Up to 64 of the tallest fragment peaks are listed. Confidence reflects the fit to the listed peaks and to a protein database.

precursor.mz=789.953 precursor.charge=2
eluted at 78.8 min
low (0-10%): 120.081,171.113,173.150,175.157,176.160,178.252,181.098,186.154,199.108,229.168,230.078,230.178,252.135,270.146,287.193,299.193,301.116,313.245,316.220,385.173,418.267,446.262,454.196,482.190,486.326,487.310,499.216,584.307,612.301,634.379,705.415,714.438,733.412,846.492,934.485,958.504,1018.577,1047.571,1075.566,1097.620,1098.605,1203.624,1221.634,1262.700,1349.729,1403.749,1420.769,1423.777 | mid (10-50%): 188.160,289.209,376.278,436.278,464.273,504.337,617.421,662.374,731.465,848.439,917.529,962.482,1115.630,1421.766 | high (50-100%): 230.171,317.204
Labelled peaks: 376.278 = y1 +K(+229.16) | 504.337 = y2 +Q | 617.421 = y3 +L | 731.465 = y4 +N | 846.492 = y5 +D | 917.529 = y6 +A | 1018.577 = y7 +T | 1115.630 = y8 +P | 1262.700 = y9 +F | 317.204 = b1 +(+229.16)-S | 464.273 = b2 +F | 662.374 = b4 +PT | 733.412 = b5 +A | 848.439 = b6 +D | 962.482 = b7 +N | 1075.566 = b8 +L | 1203.624 = b9 +Q | 486.326 = y2-H2O | 487.310 = y2-NH3 | 714.438 = y4-NH3 | 1097.620 = y8-H2O | 1098.605 = y8-NH3 | 446.262 = b2-H2O | 289.209 = a1 | 436.278 = a2 | 634.379 = a4 | 705.415 = a5 | 934.485 = a7 | 1047.571 = a8 | 171.113 = internal PT-CO | 181.098 = internal PT-H2O | 199.108 = internal PT | 230.078 = internal DN | 252.135 = internal PTA-H2O | 270.146 = internal PTA | 301.116 = internal ADN | 385.173 = internal PTAD | 499.216 = internal PTADN | 612.301 = internal PTADNL | 120.081 = imm F | 230.171 = whole tag
Suggested sequence: (+229.16)-SFPTADNLQK(+229.16), probability 0.99
Modified residues: a TMT 6/10/11-plex tag on the N-terminus and a TMT 6/10/11-plex tag on K10
Theoretical neutral mass: 1577.8819 Da
Backbone bonds with an ion: 9 of 9
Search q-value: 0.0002
Protein match: Helix-turn-helix domain protein (Dhaf_4801, B8FZ44)
Order not fixed by the main ion series: none

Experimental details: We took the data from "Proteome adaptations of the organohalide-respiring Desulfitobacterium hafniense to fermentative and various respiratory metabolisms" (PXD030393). Sample organism: Desulfitobacterium hafniense DCB-2. Recorded for this sample: strain: DCB-2; material: cells; extract: OFF-Gel peptide fraction; fraction: 07. Protease: trypsin. Fragmentation by HCD; spectra measured on Orbitrap Fusion Lumos.